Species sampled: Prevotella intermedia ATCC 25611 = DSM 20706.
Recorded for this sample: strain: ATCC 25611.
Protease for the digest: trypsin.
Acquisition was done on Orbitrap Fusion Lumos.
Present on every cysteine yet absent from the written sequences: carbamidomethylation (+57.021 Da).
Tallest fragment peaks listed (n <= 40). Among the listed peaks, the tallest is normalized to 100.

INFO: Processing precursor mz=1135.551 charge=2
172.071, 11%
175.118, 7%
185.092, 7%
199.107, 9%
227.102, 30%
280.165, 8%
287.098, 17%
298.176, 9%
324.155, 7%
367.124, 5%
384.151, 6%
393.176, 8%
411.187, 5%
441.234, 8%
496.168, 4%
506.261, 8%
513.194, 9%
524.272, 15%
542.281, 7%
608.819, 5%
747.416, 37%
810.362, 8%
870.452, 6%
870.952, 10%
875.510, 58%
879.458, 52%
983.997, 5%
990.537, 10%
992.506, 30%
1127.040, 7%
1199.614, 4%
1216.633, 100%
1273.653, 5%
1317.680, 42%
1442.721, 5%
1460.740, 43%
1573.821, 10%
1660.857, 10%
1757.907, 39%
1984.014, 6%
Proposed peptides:
* NGDPEPSIE(me)TPEDKPNFTLR (90%)
Molecular formula: C98H152N26O36 | Calculated mass: 2269.0863 Da | Explained intensity: 97%
Fragment assignments:
172.071, 11% b2
175.118, 7% y1
185.092, 7% int PS
199.107, 9% int TP
227.102, 30% int PE
280.165, 8% int PSI-H2O
287.098, 17% b3
298.176, 9% int PSI
324.155, 7% int PEP
367.124, 5% b4-NH3
384.151, 6% b4
393.176, 8% none
411.187, 5% int PEPS
441.234, 8% int PSIE(me)
496.168, 4% b5-NH3
506.261, 8% none
513.194, 9% b5
524.272, 15% int PEPSI
542.281, 7% int PSIE(me)T
608.819, 5% y10^2+
747.416, 37% y6
810.362, 8% b8
870.452, 6% y15-H2O^2+
870.952, 10% y15-NH3^2+
875.510, 58% y7
879.458, 52% y15^2+
983.997, 5% y17-NH3^2+
990.537, 10% y8
992.506, 30% y17^2+
1127.040, 7% prec-NH3^2+
1199.614, 4% y10-NH3
1216.633, 100% y10
1273.653, 5% none
1317.680, 42% y11
1442.721, 5% y12-H2O
1460.740, 43% y12
1573.821, 10% y13
1660.857, 10% y14
1757.907, 39% y15
1984.014, 6% y17